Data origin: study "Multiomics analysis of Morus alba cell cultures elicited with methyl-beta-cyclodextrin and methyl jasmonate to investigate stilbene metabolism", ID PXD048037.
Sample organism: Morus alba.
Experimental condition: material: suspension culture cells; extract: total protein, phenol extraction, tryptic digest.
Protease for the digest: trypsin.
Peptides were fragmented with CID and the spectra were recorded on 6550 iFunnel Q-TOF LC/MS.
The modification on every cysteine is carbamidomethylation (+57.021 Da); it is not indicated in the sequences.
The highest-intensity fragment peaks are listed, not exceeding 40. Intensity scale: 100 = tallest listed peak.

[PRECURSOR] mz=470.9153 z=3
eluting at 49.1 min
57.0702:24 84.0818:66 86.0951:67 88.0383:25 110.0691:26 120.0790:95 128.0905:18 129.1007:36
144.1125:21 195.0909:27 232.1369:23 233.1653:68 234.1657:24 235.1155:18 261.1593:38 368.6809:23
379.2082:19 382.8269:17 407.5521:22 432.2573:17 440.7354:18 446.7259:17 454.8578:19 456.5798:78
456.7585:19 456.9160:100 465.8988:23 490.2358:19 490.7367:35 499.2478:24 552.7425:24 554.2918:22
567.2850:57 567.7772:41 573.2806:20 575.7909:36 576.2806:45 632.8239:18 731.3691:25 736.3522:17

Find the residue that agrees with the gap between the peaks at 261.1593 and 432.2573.
The interval measures 171.0980 and matches lysine (K) with carbamylation, residue mass 171.1008.

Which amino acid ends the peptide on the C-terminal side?
Arginine [R].

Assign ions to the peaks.
232.1369: y_2+, 379.2082: y_3+, 573.2806: y_5+, 736.3522: y_6+, 368.6809: y_6++, 490.2358: y_9++, 575.7909: y_10++, 261.1593: b_2+, 432.2573: b_3+, 499.2478: y_4-NH3+, 567.2850: y_10-NH3++, 233.1653: a_2+, 86.0951: imm L/I, 110.0691: imm H, 120.0790: imm F

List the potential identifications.
FLK[Carbamyl]TAAYGHFGR
Probability: 0.90

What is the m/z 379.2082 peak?
The identity of the m/z 379.2082 peak is y_3+: the last 3 residues (FGR), charge 1+.

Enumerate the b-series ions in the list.
b2 and b3.